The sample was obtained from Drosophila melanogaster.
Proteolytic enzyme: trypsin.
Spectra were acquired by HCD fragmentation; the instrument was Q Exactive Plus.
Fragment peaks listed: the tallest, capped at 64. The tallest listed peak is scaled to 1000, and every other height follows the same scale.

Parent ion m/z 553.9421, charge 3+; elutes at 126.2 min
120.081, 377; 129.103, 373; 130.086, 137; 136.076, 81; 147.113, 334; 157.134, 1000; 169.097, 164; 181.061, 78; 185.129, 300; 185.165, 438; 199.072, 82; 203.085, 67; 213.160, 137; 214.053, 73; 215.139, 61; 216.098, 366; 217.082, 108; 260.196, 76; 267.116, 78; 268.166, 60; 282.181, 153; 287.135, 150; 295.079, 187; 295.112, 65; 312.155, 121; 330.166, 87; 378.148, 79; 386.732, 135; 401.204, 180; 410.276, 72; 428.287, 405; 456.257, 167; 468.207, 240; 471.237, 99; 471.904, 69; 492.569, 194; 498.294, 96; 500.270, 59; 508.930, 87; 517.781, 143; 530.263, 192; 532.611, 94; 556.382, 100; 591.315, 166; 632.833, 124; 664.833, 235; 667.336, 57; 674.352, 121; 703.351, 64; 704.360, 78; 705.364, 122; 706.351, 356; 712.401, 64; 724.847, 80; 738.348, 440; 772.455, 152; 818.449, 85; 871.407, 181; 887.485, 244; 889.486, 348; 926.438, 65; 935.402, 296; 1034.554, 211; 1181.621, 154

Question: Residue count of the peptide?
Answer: Residue count: 14.

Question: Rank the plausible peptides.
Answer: ALM(ox)M(ox)FFDSEKPALK
ID confidence: high, 99%

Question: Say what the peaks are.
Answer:
| m/z | ion |
|---|---|
| 147.113 | y1 |
| 260.196 | y2 |
| 428.287 | y4 |
| 556.382 | y5 |
| 772.455 | y7 |
| 386.732 | y7++ |
| 887.485 | y8 |
| 1034.554 | y9 |
| 517.781 | y9++ |
| 1181.621 | y10 |
| 591.315 | y10++ |
| 664.833 | y11++ |
| 738.348 | y12++ |
| 492.569 | y12+++ |
| 530.263 | y13+++ |
| 185.129 | b2 |
| 129.103 | y1-H2O |
| 130.086 | y1-NH3 |
| 410.276 | y4-H2O |
| 632.833 | y11-CH4SO++ |
| 706.351 | y12-CH4SO++ |
| 268.166 | b3-CH4SO |
| 157.134 | a2 |
| 532.611 | precursor-CH4SO+++ |
| 169.097 | internal PA |
| 199.072 | internal SE-H2O |
| 217.082 | internal SE |
| 267.116 | internal M(ox)F-CO |
| 282.181 | internal PAL |
| 295.079 | internal M(ox)M(ox) |
| 295.112 | internal M(ox)F |
| 120.081 | F immonium |